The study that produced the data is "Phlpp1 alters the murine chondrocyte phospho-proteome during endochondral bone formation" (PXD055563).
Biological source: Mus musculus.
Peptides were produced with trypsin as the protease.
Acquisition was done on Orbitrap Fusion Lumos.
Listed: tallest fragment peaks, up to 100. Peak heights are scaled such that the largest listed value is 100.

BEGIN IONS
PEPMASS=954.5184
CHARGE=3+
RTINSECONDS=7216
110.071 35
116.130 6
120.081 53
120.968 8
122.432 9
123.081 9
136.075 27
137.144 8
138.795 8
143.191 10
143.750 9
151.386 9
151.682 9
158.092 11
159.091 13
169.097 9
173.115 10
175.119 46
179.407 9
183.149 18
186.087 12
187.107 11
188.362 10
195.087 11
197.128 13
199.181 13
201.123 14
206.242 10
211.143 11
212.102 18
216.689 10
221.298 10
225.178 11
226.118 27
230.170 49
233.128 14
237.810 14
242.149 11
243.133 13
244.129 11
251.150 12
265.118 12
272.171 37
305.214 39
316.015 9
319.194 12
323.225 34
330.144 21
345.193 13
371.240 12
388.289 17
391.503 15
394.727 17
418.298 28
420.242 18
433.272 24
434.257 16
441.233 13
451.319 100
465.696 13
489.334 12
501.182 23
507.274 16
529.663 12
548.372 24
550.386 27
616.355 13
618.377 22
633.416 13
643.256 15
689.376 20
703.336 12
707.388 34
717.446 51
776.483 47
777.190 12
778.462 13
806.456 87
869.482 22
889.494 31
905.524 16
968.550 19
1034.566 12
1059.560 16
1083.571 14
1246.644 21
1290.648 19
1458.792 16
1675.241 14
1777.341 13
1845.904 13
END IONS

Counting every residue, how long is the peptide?
Number of residues: 24.

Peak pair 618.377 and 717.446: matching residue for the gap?
The residue mass of valine (V) is 99.068, which matches the gap of 99.069.

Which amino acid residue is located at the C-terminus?
Residue: arginine (R).

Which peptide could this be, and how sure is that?
1) (+304.21)-EIAVGDSEGQIVIYDVGEQIAVPR [fairly confident, 90%]

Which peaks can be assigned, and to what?
* 717.446 = b4+
* 175.119 = y1+
* 305.214 = cleaved tag
* 272.171 = y2+
* 889.494 = b6+
* 136.075 = immonium Y
* 618.377 = b3+
* 869.482 = y8+
* 1246.644 = y11+
* 968.550 = y9+
* 1290.648 = b10+
* 434.257 = b1+
* 1458.792 = y13+
* 1083.571 = y10+
* 371.240 = y3+
* 158.092 = y1-NH3+